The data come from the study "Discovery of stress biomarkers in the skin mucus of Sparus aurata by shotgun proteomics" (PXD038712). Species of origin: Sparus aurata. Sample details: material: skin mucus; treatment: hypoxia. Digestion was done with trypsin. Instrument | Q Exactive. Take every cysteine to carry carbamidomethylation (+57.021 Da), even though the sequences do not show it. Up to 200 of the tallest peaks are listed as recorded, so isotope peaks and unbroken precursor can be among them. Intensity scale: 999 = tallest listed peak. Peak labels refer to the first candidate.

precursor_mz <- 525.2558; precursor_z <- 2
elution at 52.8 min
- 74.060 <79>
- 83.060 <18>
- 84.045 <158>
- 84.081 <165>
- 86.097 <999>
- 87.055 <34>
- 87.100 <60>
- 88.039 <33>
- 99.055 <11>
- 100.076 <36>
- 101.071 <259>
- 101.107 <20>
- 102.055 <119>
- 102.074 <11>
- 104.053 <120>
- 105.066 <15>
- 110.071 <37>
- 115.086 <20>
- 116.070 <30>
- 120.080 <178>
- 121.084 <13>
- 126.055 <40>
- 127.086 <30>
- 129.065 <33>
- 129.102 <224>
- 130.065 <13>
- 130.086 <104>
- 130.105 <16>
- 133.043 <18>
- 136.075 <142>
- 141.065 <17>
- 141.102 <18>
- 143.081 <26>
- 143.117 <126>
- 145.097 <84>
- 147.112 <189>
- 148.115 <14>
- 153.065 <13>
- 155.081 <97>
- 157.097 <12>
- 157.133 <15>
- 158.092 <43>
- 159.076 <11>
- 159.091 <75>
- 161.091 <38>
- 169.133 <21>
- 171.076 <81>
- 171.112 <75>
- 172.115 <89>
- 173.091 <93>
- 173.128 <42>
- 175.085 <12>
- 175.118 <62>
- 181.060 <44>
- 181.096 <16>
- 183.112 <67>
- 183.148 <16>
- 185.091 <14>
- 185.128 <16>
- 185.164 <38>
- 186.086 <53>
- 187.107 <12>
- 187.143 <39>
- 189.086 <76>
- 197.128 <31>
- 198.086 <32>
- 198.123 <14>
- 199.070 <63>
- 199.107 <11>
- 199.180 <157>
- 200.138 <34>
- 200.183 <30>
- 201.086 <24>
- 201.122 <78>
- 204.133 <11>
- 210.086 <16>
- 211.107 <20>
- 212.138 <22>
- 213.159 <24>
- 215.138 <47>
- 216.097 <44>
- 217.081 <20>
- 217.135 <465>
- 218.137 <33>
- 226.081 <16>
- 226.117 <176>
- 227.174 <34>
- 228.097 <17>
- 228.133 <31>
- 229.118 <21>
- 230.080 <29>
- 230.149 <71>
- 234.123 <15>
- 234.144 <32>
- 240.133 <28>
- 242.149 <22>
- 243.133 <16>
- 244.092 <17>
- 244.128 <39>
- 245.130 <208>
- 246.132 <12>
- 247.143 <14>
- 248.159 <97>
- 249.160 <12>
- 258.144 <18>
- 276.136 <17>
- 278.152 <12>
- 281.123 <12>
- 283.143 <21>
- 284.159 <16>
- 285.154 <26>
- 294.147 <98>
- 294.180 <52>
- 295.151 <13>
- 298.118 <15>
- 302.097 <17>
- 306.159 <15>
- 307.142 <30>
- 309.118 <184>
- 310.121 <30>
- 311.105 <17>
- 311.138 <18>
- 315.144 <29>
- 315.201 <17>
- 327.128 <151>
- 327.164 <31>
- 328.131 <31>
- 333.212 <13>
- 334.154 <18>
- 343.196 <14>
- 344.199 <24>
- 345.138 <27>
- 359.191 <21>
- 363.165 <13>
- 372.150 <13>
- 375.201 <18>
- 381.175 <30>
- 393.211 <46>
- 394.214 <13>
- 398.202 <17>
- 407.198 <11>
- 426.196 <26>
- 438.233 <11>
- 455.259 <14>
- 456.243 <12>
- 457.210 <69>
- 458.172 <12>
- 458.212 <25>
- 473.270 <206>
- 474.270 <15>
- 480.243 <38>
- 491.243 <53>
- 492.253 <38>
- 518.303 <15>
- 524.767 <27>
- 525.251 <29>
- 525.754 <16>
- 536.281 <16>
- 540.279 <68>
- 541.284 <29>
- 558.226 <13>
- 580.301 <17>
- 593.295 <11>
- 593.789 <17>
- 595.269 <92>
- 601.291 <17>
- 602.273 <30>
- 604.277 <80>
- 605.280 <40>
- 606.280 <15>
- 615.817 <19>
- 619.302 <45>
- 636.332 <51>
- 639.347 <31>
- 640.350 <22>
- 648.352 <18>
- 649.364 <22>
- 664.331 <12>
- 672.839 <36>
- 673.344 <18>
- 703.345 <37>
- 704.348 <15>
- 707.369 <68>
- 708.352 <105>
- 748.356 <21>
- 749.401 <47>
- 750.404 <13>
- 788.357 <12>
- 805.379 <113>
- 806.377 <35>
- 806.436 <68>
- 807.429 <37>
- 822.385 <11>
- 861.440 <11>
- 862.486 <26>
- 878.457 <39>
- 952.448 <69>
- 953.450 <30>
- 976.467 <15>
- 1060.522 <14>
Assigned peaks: immonium T (74.060) | immonium E-H2O (84.045) | immonium K-NH3 (84.081) | immonium N (87.055) | immonium Q (101.071) | immonium K (101.107) | immonium E (102.055) | immonium Q isotope (102.074) | immonium F (120.080) | immonium F isotope (121.084) | y1-H2O+ (129.102) | y1-NH3+ (130.086) | y1-H2O+ isotope (130.105) | y1+ (147.112) | y1+ isotope (148.115) | immonium W (159.091) | a2+ (217.135) | a2+ isotope (218.137) | y2-H2O+ (230.149) | b2+ (245.130) | b2+ isotope (246.132) | y2+ (248.159) | y2+ isotope (249.160) | NET-H2O internal (327.128) | NET-H2O internal isotope (328.131) | NET internal (345.138) | y3-H2O+ (359.191) | QNE internal (372.150) | y4+ (491.243) | precursor++ (525.251) | precursor++ isotope (525.754) | WQNE internal (558.226) | y5-H2O+ (601.291) | y5-NH3+ (602.273) | y5+ (619.302) | y6-NH3+ (788.357) | y6+ (805.379) | y6+ isotope (806.377) | y7+ (952.448) | y7+ isotope (953.450)
ID: PFWQNETK, highly likely
PTMs: none
Calculated monoisotopic mass: 1048.4978 Da
Explained intensity: 33%
Cleavages seen: 6 of 7
Observed mass: 1048.497 Da
Residues whose order the peaks leave open: N5-E6